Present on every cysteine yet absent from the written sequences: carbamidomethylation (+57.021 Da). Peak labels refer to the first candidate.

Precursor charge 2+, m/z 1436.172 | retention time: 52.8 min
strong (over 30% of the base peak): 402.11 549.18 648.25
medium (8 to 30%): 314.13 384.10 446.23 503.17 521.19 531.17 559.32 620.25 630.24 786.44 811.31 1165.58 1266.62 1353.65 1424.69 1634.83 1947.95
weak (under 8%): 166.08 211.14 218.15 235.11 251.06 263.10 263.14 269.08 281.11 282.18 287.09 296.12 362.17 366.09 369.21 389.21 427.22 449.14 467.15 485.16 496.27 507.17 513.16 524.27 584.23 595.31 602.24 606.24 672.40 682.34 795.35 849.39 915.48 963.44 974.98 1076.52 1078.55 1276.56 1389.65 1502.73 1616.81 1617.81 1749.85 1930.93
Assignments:
m/z 211.14: internal-LP
m/z 218.15: y2
m/z 235.11: internal-DF-CO
m/z 263.10: internal-DF
m/z 263.14: internal-VY
m/z 269.08: b2-H2O
m/z 282.18: internal-PLA
m/z 287.09: b2
m/z 296.12: internal-PTD-H2O
m/z 314.13: internal-PTD
m/z 362.17: internal-DFV
m/z 369.21: internal-PLAS
m/z 384.10: b3-H2O
m/z 389.21: y4
m/z 402.11: b3
m/z 427.22: internal-LPTD
m/z 446.23: y5
m/z 521.19: a4
m/z 524.27: internal-PTDPL
m/z 531.17: b4-H2O
m/z 549.18: b4
m/z 559.32: y6
m/z 595.31: internal-PTDPLA
m/z 620.25: a5
m/z 630.24: b5-H2O
m/z 648.25: b5
m/z 672.40: y7
m/z 786.44: y8
m/z 811.31: b6
m/z 915.48: y9
m/z 1078.55: y10
m/z 1165.58: y11
m/z 1266.62: y12
m/z 1353.65: y13
m/z 1424.69: y14
m/z 1616.81: y16-H2O
m/z 1617.81: y16-NH3
m/z 1634.83: y16
m/z 1749.85: y17
m/z 1930.93: y19-NH3
m/z 1947.95: y19
First choice: (+42.01)-EDDFVYLPTDPLASTSYENILGGNAK (0.90)
Elemental formula: C128H191N29O46 | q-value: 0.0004 | Protein match: SusC-like TonB-dependent receptor (Fjoh_0736, A5FLZ8) | Precursor neutral mass: 2870.329 Da | Residues the ladder does not order: E1-D2, P8-T9, P11-L12, G23-N24, A25-K26

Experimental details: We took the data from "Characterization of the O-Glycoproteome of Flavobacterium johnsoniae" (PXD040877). Species of origin: Flavobacterium johnsoniae UW101. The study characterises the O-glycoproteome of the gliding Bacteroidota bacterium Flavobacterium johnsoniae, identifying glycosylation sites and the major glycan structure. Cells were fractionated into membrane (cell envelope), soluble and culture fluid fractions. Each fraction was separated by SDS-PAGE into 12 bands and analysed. Experimental condition: strain: UW101; material: soluble fraction; extract: SDS-PAGE gel bands, trypsin digest. Protein cleavage by trypsin. Recorded on Orbitrap Fusion Lumos.